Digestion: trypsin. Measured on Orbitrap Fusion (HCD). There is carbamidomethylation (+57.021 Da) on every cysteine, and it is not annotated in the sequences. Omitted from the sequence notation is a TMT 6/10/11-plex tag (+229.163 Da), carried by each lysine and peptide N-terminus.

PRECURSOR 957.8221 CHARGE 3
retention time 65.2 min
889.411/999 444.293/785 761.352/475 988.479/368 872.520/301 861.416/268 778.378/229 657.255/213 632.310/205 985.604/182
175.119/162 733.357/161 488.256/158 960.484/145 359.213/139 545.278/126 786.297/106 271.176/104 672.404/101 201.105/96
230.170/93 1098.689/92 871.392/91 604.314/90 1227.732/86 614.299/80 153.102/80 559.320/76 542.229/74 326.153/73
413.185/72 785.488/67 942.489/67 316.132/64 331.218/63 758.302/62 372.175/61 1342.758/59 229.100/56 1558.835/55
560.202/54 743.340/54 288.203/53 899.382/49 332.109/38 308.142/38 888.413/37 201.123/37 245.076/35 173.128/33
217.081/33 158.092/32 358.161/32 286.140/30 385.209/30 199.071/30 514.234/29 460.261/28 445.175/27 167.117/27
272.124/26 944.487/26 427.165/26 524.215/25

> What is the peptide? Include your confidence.
EEGSEQVPPMSEDELISIIDGVLR (0.99)

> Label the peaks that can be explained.
ion	m/z
y1-NH3	158.092
int IS-CO	173.128
y1	175.119
int SE-H2O	199.071
int PM-CO	201.105
int IS	201.123
int SE	217.081
int PM	229.100
whole tag	230.170
int ED	245.076
y2-NH3	271.176
int DGV	272.124
int IDG	286.140
y2	288.203
int PMS	316.132
int PPM	326.153
a1	331.218
int SED	332.109
int DEL	358.161
b1	359.213
int IDGV	385.209
int PPMS	413.185
y4	444.293
int PMSE	445.175
a2	460.261
b2	488.256
int PPMSE	542.229
b3	545.278
y5	559.320
int PMSED	560.202
a4	604.314
b4-H2O	614.299
b4	632.310
int PPMSED	657.255
y6	672.404
a5	733.357
b5-H2O	743.340
b5	761.352
y7	785.488
a6	861.416
b6-H2O	871.392
y8	872.520
b6	889.411
y17 2+	942.489
a7	960.484
y9	985.604
b7	988.479
y10	1098.689
y11	1227.732
y12	1342.758
y14	1558.835

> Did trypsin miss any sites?
None.

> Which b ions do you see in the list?
b1, b2, b3, b4, b5, b6 and b7.

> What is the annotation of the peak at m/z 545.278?
At m/z 545.278 the ion is b3, which denotes the first 3 residues (EEG), charge 1+.

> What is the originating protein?
Multiple coagulation factor deficiency protein 2 homolog (Mcfd2, Q8K5B3), residues 102 to 125.